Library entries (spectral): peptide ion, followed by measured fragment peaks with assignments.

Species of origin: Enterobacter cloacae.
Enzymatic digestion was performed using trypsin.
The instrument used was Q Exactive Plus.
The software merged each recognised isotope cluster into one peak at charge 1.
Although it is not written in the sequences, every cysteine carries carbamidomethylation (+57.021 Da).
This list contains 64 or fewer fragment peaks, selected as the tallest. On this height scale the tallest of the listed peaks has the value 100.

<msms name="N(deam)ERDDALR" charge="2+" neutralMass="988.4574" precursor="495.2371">
<mz>70.030 70.066 72.082 74.061 84.045 84.082 86.097 87.056 88.040 101.072 102.056 110.072 112.088 115.087 127.087 129.066 129.103 130.087 133.044 136.076 141.066 143.118 147.113 155.082 157.108 158.093 161.038 175.119 185.166 217.082 229.101 240.134 245.076 246.127 258.146 276.156 307.144 359.241 408.192 428.716 429.215 429.710 445.289 467.297 474.267 485.248 486.728 516.203 587.242 589.293 615.311 631.228 702.266 714.378 728.392 745.390 774.441 775.443 814.422 843.421 874.440 889.456 970.501 990.468</mz>
<int>2.97 15.08 23.08 4.05 5.45 17.38 31.79 3.09 2.79 2.46 8.14 11.17 3.75 3.14 4.23 2.33 17.43 7.88 5.34 2.35 2.59 4.71 16.38 3.79 2.45 6.22 3.04 29.96 8.30 11.27 2.35 2.33 6.76 11.07 2.44 2.62 2.57 10.59 2.99 2.86 3.25 3.51 2.63 3.08 3.67 11.80 12.83 4.91 2.54 3.45 21.03 2.51 3.65 10.26 3.67 13.98 2.49 3.14 3.04 5.72 100.00 3.32 27.32 37.92</int>
<assignment>"" "" "" "" "imm. E-H2O" "" "imm. L/I" "" "a_1" "" "imm. E" "" "imm. R-NH3" "" "" "" "" "" "" "" "" "" "" "" "y_1-H2O" "y_1-NH3" "" "y_1" "" "a_2" "" "" "b_2" "" "" "" "" "y_3" "" "y_7-H2O²⁺" "y_7-NH3²⁺" "" "" "" "y_4" "" "precursor-NH3²⁺" "b_4" "" "y_5" "" "b_5" "b_6" "" "" "y_6" "" "" "" "" "y_7" "" "" ""</assignment>
</msms>
Chance of being right: 0.98